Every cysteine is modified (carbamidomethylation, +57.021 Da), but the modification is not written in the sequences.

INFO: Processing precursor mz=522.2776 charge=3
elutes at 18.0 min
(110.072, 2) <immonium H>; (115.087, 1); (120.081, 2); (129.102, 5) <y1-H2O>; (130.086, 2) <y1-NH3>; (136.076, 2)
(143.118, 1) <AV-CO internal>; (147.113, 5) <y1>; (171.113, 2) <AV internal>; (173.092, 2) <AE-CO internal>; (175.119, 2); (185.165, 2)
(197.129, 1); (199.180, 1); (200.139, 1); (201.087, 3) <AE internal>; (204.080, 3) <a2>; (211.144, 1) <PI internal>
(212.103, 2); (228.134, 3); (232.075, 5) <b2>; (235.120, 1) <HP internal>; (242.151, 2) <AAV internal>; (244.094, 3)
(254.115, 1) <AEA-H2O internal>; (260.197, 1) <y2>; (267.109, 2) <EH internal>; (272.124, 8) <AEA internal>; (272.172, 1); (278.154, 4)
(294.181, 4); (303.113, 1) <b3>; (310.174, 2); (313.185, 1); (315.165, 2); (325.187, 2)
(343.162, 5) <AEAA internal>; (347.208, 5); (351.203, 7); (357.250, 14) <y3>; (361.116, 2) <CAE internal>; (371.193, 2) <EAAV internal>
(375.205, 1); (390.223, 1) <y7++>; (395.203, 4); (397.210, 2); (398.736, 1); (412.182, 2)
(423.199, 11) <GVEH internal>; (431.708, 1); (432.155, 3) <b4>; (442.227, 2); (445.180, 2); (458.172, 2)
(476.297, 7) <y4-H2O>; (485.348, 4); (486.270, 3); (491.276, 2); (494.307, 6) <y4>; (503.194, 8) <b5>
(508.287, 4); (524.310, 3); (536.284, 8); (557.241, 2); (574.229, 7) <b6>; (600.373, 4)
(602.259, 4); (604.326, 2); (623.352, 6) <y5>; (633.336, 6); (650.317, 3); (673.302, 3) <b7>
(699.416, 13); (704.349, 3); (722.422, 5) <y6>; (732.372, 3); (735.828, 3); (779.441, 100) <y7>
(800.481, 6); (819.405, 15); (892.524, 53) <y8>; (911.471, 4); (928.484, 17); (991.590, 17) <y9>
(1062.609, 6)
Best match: ACAEAAVIGVEHPIK
Confidence in the match: 0.99
Next best: none in contention
Mods: only the fixed ones; Elemental formula: C68H113N19O21S; Calculated mass: 1563.8079 Da; Error: +2.0 ppm; Share of listed intensity explained: 62%; Cleavages seen: 13 of 14; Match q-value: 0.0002; Order not shown by the fragments: A1-C2

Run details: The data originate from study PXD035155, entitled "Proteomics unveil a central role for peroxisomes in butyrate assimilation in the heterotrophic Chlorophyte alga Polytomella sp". The analysed material came from Polytomella sp. SAG 198.80. The sample: strain: SAG 198.80; material: cells; medium: HBP medium with butyrate (1 gC/L); time: exponential growth phase. The digestion used trypsin. The mass spectrometer was Q Exactive HF.